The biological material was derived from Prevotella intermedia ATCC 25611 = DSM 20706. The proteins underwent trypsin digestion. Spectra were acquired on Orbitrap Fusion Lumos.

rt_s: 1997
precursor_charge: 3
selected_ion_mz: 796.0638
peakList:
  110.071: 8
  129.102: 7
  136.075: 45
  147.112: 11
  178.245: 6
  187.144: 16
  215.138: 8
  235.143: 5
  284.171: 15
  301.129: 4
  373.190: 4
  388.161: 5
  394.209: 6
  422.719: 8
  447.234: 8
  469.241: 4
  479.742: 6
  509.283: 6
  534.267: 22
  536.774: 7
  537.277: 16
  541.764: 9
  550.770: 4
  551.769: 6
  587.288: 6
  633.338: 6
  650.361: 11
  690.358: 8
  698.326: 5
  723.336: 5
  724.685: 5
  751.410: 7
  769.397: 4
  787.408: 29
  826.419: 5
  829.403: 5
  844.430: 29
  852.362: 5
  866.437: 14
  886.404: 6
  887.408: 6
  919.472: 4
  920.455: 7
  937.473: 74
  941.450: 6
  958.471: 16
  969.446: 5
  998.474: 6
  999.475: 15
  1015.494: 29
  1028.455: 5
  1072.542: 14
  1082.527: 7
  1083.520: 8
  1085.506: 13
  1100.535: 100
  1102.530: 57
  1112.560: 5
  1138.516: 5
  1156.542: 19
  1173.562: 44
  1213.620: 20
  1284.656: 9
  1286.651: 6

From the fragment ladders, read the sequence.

With m/z 796.0638 and charge 3+, the precursor has a neutral mass of 2385.170 Da.

y ladder as read from the C-terminus, with water plus a proton (19.018) as the base:
y1 147.112: +128.094 = K
y2 284.171: +137.059 = H
y3 447.234: +163.063 = Y
y4 534.267: +87.033 = S
y5 633.338: +99.071 = V
y6 690.358: +57.020 = G
y7 787.408: +97.050 = P
y8 844.430: +57.022 = G
y9 958.471: +114.041 = N
y10 1015.494: +57.023 = G
y11 1102.530: +87.036 = S
y12 1173.562: +71.032 = A
y13 1286.651: +113.089 = L/I
From the end of the y ladder to the whole peptide (MH+): 1099.53 = a gap that this step does not resolve

b series | from N-terminus | start H+ (1.007):
b2 215.138: +214.131 = possibly L/I + T
b? 537.277: +322.139 = a gap that this step does not resolve
b? 650.361: +113.084 = L/I
b? 751.410: +101.049 = T
b? 866.437: +115.027 = D
b? 937.473: +71.036 = A
b? 1100.535: +163.062 = Y
b? 1213.620: +113.085 = L/I
b? 1284.656: +71.036 = A

Together the steps give <214.131><322.139>LTDAYLASGNGPGVSYHK, with each open stretch written as its mass. L stands for leucine or isoleucine, which have the same mass.

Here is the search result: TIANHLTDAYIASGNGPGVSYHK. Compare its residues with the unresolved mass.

214.131 Da is TI, whose residues add up to 214.132.
322.139 Da is ANH, whose residues add up to 322.139.
The peptide's calculated mass is 2385.171 Da.

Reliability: confident
Peak identities: 110.071 is H immonium, 129.102 is y1-H2O, 136.075 is Y immonium, 147.112 is y1, 187.144 is a2, 215.138 is b2, 284.171 is y2, 301.129 is internal YH, 388.161 is internal SYH, 394.209 is y7^2, 422.719 is y8^2, 447.234 is y3, 469.241 is b9^2, 479.742 is y9^2, 509.283 is a5, 534.267 is y4, 537.277 is b5, 541.764 is b10-H2O^2, 550.770 is b10^2, 551.769 is y11^2, 587.288 is y12^2, 633.338 is y5, 650.361 is b6, 690.358 is y6, 724.685 is y21^3, 751.410 is b7, 769.397 is y7-H2O, 787.408 is y7, 826.419 is y8-H2O, 844.430 is y8, 866.437 is b8, 919.472 is b9-H2O, 920.455 is b9-NH3, 937.473 is b9, 941.450 is y9-NH3, 958.471 is y9, 998.474 is y10-NH3, 1015.494 is y10, 1072.542 is a10, 1082.527 is b10-H2O, 1083.520 is b10-NH3, 1085.506 is y11-NH3, 1100.535 is b10, 1102.530 is y11, 1156.542 is y12-NH3, 1173.562 is y12, 1213.620 is b11, 1284.656 is b12, 1286.651 is y13